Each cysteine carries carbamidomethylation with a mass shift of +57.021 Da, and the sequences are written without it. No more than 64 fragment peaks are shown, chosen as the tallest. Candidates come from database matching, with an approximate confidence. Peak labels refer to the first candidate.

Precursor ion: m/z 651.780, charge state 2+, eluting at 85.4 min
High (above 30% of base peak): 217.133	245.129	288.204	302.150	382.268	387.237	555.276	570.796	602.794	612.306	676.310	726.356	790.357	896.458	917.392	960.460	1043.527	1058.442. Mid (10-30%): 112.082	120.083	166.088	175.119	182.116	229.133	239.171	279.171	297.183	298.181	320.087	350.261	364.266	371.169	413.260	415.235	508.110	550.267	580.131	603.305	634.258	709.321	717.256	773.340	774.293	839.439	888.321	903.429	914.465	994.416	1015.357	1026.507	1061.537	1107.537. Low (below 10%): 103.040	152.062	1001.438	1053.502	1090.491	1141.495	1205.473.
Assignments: {"120.083": "immonium F", "175.119": "y_1", "217.133": "a_2", "245.129": "b_2", "288.204": "y_2", "302.150": "b_3", "387.237": "a_4", "415.235": "b_4", "550.267": "y_4", "602.794": "precursor-H3PO4^2", "676.310": "y_6-H3PO4", "717.256": "y_5", "774.293": "y_6", "790.357": "y_7-H3PO4", "888.321": "y_7", "903.429": "y_8-H3PO4", "917.392": "b_9-H3PO4", "960.460": "y_9-H3PO4", "1015.357": "b_9", "1058.442": "y_9", "1107.537": "y_10-H3PO4"}
Best match: PFGINGS[Phospho]M[Oxidation]DLR
ID confidence: very high, 99%
Modifications: phosphorylation on S7 and oxidation on M8
Theoretical neutral mass: 1301.5475 Da
Cleavages seen: 8 of 10
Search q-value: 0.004
Order not shown by the fragments: P1-F2, M8-D9

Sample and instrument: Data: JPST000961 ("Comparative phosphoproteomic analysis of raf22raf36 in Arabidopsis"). Sample source (organism): Arabidopsis thaliana. Proteins were cut into peptides with trypsin. The instrument was TripleTOF 5600.